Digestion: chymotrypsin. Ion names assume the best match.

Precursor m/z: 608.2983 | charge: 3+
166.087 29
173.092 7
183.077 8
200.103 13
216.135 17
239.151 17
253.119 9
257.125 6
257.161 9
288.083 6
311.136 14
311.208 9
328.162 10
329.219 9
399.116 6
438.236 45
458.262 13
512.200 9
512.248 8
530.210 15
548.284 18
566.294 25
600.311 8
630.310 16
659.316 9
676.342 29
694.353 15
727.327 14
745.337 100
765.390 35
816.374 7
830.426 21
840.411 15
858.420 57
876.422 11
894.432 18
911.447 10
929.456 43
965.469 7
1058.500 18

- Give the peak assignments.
  - y1+, 166.087
- int. AQ, 200.103
- b2+, 216.135
- y2+, 253.119
- int. QQ, 257.125
- int. QK, 257.161
- int. GDD, 288.083
- b3-H2O+, 311.208
- int. AQQ, 328.162
- b3+, 329.219
- y4+, 438.236
- b4+, 458.262
- y5-H2O+, 548.284
- y5+, 566.294
- b6+, 630.310
- y6-H2O+, 676.342
- y6+, 694.353
- b7-H2O+, 727.327
- b7+, 745.337
- y7+, 765.390
- a8+, 830.426
- b8-H2O+, 840.411
- b8+, 858.420
- y8-H2O+, 876.422
- y8+, 894.432
- b9-H2O+, 911.447
- b9+, 929.456
- y9+, 965.469
- b10+, 1058.500

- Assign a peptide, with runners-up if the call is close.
  1) SKLEGDDLAEAQQKGSF: 99%